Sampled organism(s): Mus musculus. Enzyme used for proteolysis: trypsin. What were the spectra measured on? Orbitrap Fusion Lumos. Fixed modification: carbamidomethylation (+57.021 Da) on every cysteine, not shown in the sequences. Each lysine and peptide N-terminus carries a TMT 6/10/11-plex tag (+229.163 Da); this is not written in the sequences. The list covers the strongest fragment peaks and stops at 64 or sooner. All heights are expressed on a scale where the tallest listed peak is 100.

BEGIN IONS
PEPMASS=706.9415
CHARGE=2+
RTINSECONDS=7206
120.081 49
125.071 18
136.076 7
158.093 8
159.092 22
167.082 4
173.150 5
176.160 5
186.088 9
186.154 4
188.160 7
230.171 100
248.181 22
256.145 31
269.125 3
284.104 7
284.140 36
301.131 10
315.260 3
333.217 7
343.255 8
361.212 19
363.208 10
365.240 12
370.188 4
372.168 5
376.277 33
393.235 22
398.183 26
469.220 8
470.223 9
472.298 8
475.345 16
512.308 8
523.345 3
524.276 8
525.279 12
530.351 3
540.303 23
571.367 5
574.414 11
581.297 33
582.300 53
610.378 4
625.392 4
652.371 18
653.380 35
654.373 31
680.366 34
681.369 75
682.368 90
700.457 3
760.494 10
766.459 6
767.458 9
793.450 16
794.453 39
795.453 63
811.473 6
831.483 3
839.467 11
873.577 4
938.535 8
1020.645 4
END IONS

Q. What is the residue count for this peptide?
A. It contains 7 residues.

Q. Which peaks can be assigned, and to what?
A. 376.277 = y1 +K; 475.345 = y2 +V; 574.414 = y3 +V; 760.494 = y4 +W; 873.577 = y5 +L; 1020.645 = y6 +F; 393.235 = b1 +Y; 540.303 = b2 +F; 839.467 = b4 +LW; 938.535 = b5 +V; 365.240 = a1; 512.308 = a2; 625.392 = a3; 811.473 = a4; 120.081 = imm F; 136.076 = imm Y; 159.092 = imm W; 230.171 = cleaved tag

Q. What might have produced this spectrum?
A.
1. YFLWVVK (prob. 99%)